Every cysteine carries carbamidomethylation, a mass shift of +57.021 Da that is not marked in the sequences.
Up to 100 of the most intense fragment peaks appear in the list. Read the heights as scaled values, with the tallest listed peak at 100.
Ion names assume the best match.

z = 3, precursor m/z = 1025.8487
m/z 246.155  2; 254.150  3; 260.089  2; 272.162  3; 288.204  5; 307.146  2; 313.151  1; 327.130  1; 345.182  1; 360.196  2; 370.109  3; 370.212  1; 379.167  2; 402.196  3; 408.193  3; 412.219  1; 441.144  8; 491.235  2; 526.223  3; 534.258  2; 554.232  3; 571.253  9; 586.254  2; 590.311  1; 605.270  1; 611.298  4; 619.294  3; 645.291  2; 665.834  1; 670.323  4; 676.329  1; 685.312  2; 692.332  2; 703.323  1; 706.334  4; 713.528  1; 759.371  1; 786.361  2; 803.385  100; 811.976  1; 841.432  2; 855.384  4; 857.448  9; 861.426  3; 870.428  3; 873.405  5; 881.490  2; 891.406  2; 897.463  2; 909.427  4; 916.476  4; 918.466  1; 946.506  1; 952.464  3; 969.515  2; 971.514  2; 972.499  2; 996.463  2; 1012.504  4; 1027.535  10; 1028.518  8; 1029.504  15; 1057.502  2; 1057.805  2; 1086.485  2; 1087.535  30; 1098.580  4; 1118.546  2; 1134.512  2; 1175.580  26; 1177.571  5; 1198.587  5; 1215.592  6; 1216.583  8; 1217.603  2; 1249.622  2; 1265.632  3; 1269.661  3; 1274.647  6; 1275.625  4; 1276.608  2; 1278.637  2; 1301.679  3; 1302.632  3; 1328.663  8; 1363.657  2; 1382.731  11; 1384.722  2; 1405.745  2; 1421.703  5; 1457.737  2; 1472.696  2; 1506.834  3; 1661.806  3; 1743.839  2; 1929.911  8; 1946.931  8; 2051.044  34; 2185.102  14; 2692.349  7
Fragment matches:
246.155 y2
360.196 y3
491.235 y4
619.294 y5
706.334 y6
803.385 y7
402.196 y7²⁺
916.476 y8
1087.535 y10
1215.592 y11
1328.663 y12
972.499 y18²⁺
2185.102 y21
260.089 b3
703.323 b8
891.406 b10
1302.632 b15
1472.696 b17
786.361 y7-NH3
1012.504 y9-H2O
1198.587 y11-NH3
586.254 b7-H2O
685.312 b8-H2O
873.405 b10-H2O
313.151 int PSQ
412.219 int NIPS
Best match: SDGISGSVSTPGSGLLGFQLQGNIPSQMNAR
Assignment confidence: probable, 90%
Modified residues: none
Theoretical neutral mass: 3074.5091 Da
Explained intensity: 41%
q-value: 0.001
From protein: Apolipoprotein Bb, tandem duplicate 1 isoform X1 (apobb.1, A0A8M2B7H0)
Species: Danio rerio
Order taken from the database: S1-G3, I4-V8, S9-T10, P11-S13, G14-L15, L16-G17, F18-Q19, G22-N23, A30-R31

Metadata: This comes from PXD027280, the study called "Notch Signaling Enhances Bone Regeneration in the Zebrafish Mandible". Organism of origin: Danio rerio. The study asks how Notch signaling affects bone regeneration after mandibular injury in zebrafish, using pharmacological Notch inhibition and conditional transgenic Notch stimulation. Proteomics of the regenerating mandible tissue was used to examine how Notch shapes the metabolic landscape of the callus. The sample: material: regenerating mandible tissue. Proteins were proteolysed with trypsin. The instrument was Q Exactive HF. Fragments with a clear isotope pattern were recalculated as singly charged ions.